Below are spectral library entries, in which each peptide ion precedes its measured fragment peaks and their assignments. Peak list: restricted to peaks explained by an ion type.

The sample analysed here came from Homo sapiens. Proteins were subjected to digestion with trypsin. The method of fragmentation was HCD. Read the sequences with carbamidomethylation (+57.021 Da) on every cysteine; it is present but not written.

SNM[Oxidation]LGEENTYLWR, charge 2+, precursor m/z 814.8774
136.076 ... 5% = immonium Y
159.092 ... 4% = immonium W
175.119 ... 30% = y1
202.082 ... 18% = b2
285.120 ... 8% = b3-CH4SO
332.090 ... 11% = b3-NH3
349.118 ... 52% = b3
361.198 ... 21% = y2
444.186 ... 8% = b4-H2O
457.249 ... 8% = y3-NH3
462.201 ... 5% = b4
474.280 ... 17% = y3
637.341 ... 12% = y4
738.389 ... 8% = y5
782.875 ... 9% = precursor-CH4SO^2+
805.857 ... 6% = precursor-H2O^2+
852.436 ... 20% = y6
981.476 ... 31% = y7
1110.513 ... 21% = y8
1149.529 ... 10% = y9-H2O
1167.543 ... 100% = y9
1280.635 ... 43% = y10
Conf.: 99%

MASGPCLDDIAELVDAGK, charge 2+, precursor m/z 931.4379
104.054 ... 26% = immonium M
129.103 ... 22% = y1-H2O
130.088 ... 14% = y1-NH3
147.113 ... 26% = y1
175.090 ... 30% = a2
203.084 ... 16% = b2
204.134 ... 46% = y2
258.090 ... 28% = internal PC
275.172 ... 43% = y3
290.117 ... 17% = b3
315.113 ... 17% = internal GPC
347.137 ... 12% = b4
390.197 ... 90% = y4
486.199 ... 16% = internal PCLD
489.268 ... 34% = y5
602.353 ... 47% = y6
731.391 ... 32% = y7
758.372 ... 100% = y14^2+
786.887 ... 15% = y15^2+
802.439 ... 72% = y8
830.401 ... 24% = y16^2+
915.527 ... 14% = y9
922.933 ... 23% = precursor-NH3^2+
1030.533 ... 35% = y10
1145.566 ... 95% = y11
1258.652 ... 66% = y12
1418.675 ... 23% = y13
1515.724 ... 29% = y14
Conf.: 99%

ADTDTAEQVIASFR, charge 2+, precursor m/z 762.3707
101.072 ... 20% = immonium Q
102.056 ... 20% = immonium E
120.081 ... 69% = immonium F
175.120 ... 43% = y1
187.072 ... 25% = b2
270.109 ... 11% = b3-H2O
288.120 ... 15% = b3
322.189 ... 13% = y2
332.111 ... 11% = internal DTD
403.146 ... 10% = b4
409.221 ... 36% = y3
480.260 ... 59% = y4
486.185 ... 16% = b5-H2O
504.192 ... 15% = b5
575.232 ... 11% = b6
593.342 ... 52% = y5
692.413 ... 41% = y6
704.278 ... 12% = b7
820.469 ... 60% = y7
949.509 ... 100% = y8
1020.545 ... 68% = y9
1121.586 ... 38% = y10
1236.618 ... 19% = y11
Conf.: 99%

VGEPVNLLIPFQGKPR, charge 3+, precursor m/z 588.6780
102.056 ... 17% = immonium E
157.097 ... 24% = b2
169.133 ... 27% = internal PV-CO
175.119 ... 29% = y1
197.128 ... 20% = internal PV
311.171 ... 15% = internal PVN
341.218 ... 9% = internal NLL
415.238 ... 44% = y7^2+
424.254 ... 21% = internal PVNL
457.287 ... 9% = y4
471.780 ... 11% = y8^2+
493.636 ... 11% = y13^3+
537.342 ... 20% = internal PVNLL
585.347 ... 15% = y5
641.885 ... 11% = y11^2+
739.951 ... 14% = y13^2+
829.467 ... 100% = y7
942.548 ... 24% = y8
1055.632 ... 11% = y9
Conf.: 99%